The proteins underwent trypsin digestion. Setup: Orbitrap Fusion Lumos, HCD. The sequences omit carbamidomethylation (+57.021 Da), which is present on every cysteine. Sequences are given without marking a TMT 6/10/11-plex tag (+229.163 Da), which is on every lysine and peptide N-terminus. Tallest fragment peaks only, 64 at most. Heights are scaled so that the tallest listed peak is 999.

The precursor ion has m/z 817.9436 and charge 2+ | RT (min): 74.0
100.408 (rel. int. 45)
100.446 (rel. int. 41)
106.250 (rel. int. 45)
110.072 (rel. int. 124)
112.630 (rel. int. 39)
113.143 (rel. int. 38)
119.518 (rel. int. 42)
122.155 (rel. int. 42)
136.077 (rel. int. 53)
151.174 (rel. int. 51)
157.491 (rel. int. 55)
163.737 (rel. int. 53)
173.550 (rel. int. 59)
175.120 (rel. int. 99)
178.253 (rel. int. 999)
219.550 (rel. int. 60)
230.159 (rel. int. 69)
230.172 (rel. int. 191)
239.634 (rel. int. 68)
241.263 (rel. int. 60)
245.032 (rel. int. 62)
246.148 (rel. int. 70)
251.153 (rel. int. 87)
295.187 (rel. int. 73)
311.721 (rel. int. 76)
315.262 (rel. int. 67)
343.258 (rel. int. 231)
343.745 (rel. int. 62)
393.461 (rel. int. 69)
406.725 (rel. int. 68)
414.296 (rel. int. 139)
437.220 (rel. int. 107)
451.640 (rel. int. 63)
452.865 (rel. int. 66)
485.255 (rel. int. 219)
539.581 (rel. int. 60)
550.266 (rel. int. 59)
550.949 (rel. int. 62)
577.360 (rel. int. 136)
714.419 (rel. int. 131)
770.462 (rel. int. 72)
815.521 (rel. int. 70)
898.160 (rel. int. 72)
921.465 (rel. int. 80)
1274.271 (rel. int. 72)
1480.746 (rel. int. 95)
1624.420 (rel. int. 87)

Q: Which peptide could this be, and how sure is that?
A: IAYHHIADFYR
Posterior probability: 99%

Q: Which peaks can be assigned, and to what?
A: 175.120: y1; 485.255: y3; 921.465: y7; 343.258: b1; 414.296: b2; 577.360: b3; 714.419: b4; 315.262: a1; 437.220: internal HIAD; 110.072: Imm-H; 136.077: Imm-Y; 230.172: cleaved tag

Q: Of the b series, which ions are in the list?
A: b1, b2, b3 and b4.

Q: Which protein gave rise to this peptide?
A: RNA polymerase, sigma-24 subunit, ECF subfamily (Dhaf_2838, B8FXE3), residues 61 to 71.